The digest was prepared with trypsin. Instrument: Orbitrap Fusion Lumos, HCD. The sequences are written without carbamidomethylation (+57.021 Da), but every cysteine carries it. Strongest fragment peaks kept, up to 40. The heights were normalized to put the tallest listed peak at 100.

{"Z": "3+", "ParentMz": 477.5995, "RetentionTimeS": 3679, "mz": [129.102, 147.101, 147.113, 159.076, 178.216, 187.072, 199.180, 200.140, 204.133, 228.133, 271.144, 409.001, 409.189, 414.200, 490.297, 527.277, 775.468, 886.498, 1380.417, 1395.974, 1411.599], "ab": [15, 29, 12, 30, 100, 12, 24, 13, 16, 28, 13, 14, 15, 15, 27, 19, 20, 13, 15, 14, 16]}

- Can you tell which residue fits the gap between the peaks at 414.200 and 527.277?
  The gap is 113.077, which matches leucine or isoleucine (L/I), residue mass 113.084.

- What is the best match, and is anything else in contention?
  1. DALNIETAIK[GG]TK, probability 0.99

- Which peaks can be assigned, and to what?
  147.113 y1+, 490.297 y3+, 775.468 y6+, 187.072 b2+, 414.200 b4+, 527.277 b5+, 129.102 y1-H2O+, 886.498 y7-H2O+, 159.076 a2+

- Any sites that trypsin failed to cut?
  There are none.